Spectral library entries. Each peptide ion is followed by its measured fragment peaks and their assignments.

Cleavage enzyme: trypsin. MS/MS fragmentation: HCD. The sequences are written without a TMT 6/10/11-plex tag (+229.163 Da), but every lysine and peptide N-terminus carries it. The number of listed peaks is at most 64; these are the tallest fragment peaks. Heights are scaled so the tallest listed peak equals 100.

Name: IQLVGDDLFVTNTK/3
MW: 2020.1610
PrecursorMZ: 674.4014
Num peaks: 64
107.84 7
120.08 78 immonium F
120.40 4
173.06 2 int. GD
173.13 3 int. VT-CO
201.13 6 int. VT
216.10 5 int. TN
219.15 7 int. FV-CO
230.17 19 intact tag
247.15 3 int. FV
263.14 4
287.18 4 y3-H2O^2
288.08 13 int. GDD
292.71 2
315.26 3 a1
317.15 2
329.20 3
337.71 6 y4-H2O^2
338.20 3 y4-NH3^2
342.24 8
343.26 7 b1
346.71 3 y4^2
376.28 29 y1
387.15 5 int. VGDD
387.24 2 y5-H2O^2
402.26 2
459.32 7 y2-H2O
471.32 15 b2
477.33 28 y2
485.78 7
542.32 6
556.41 4 a3
573.36 7 y3-H2O
574.35 9 y3-NH3
584.40 33 b3
591.37 34 y3
657.38 2
683.47 27 b4
691.41 3
692.42 57 y4
715.91 2
740.49 5 b5
773.48 5 y5-H2O
774.47 6 y5-NH3
791.49 23 y5
855.52 10 b6
898.57 2
920.55 2 y6-H2O
921.53 3 y6-NH3
938.56 6 y6
969.56 3
970.55 100 b7
1055.64 4 a8
1083.64 58 b8
1202.72 4 a9
1230.71 23 b9
1329.79 3
1652.27 2
1682.43 2
1887.35 2
1889.53 2
1893.00 4
1907.86 3
1932.29 2
Confidence in the match: secure, 99%